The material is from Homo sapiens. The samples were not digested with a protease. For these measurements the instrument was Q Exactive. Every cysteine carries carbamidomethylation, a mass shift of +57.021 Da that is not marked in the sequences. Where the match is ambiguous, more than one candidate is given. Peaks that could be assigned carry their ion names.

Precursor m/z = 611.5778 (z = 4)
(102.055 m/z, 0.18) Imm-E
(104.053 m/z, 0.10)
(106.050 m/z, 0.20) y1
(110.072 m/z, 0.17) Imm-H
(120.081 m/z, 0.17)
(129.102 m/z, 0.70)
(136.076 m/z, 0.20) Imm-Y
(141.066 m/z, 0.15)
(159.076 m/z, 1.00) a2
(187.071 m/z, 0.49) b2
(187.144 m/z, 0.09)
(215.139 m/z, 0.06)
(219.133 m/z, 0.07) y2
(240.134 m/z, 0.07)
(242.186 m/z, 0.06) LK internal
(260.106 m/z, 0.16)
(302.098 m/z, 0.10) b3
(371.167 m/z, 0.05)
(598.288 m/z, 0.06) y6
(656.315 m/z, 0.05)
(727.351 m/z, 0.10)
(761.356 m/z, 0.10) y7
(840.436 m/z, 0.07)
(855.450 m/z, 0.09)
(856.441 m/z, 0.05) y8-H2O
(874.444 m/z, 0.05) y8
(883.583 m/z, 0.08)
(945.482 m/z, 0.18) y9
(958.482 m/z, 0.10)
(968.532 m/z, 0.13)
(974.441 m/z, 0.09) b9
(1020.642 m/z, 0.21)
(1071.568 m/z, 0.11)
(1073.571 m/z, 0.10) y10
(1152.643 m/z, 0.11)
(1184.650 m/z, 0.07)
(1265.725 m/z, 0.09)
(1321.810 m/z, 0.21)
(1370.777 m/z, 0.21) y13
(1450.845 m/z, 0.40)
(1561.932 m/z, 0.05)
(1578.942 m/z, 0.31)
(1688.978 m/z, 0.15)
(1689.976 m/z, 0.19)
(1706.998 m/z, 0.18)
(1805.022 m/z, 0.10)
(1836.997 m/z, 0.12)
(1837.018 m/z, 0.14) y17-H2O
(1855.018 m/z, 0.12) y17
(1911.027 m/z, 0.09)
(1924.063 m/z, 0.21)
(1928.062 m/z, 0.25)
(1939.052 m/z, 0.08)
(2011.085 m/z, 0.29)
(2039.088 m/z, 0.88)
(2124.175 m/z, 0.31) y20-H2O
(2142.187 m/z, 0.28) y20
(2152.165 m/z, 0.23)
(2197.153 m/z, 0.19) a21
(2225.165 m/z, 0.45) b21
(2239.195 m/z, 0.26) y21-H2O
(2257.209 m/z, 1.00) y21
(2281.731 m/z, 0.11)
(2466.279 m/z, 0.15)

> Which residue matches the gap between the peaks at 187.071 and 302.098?
Gap: 115.027 | Match: aspartate (D) | Residue mass: 115.027

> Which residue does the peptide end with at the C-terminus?
That is serine (S).

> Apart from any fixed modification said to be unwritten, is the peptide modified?
No, there is none to report.

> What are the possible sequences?
DADSSIEKQVALLKALYGHGQIS
Chance of being right: 99%

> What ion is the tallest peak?
m/z 159.076 is identified as a2, representing the first 2 residues (DA), charge 1+, minus CO.